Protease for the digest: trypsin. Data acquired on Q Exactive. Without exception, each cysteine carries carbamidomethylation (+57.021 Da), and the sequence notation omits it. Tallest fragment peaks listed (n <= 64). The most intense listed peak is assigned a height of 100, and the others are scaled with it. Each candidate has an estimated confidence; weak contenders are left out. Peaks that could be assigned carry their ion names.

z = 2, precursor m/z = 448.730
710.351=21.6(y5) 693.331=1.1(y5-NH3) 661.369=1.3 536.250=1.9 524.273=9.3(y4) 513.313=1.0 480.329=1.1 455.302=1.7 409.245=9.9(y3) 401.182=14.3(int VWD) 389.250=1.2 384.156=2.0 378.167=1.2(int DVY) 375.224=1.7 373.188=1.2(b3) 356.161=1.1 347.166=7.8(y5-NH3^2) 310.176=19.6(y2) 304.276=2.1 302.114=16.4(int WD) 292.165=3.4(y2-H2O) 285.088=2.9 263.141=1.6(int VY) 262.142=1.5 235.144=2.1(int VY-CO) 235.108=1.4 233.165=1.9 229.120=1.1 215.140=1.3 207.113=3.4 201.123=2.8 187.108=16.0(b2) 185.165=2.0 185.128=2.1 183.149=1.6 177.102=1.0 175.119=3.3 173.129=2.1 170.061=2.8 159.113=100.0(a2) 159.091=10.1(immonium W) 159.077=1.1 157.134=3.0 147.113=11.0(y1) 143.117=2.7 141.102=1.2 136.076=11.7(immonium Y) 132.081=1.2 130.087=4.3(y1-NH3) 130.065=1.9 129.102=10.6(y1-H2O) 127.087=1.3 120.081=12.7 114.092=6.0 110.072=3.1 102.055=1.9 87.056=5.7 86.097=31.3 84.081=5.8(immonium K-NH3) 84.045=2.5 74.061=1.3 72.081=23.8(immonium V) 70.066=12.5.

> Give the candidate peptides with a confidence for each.
SVWDVYK [99%]